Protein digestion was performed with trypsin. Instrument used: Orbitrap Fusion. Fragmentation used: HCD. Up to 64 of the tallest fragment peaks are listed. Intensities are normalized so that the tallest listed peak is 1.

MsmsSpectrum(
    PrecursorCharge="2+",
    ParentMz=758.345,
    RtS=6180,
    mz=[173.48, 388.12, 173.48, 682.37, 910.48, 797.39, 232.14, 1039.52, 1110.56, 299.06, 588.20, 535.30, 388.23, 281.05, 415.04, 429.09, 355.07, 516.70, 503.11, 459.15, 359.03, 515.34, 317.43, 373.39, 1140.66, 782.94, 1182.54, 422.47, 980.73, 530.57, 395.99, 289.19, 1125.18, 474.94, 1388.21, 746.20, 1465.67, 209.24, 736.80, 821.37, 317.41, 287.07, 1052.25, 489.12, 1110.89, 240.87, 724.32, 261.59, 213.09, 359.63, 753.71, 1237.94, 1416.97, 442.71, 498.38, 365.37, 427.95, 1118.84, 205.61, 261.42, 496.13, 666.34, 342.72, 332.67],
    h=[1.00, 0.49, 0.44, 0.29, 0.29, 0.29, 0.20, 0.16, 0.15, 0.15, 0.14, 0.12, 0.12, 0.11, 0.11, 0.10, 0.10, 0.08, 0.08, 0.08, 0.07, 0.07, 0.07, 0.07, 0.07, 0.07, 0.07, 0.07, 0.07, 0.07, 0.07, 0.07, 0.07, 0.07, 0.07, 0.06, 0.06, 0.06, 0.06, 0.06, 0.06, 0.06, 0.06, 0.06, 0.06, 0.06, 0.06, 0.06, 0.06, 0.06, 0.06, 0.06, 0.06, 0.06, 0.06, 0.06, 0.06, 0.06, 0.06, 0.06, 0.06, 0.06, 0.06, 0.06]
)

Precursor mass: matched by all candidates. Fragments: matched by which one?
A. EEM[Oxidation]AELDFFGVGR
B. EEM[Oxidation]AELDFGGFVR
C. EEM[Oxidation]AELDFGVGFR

A. b and y ions matched to peaks: 8 for A, 6 for B and 6 for C.

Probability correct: 0.99
Interpreted peaks: y2 232.14, b3-H2O 388.12, y4 388.23, b4-H2O 459.15, y5 535.30, b5-H2O 588.20, y6 682.37, y7 797.39, y8 910.48, y9 1039.52, y10 1110.56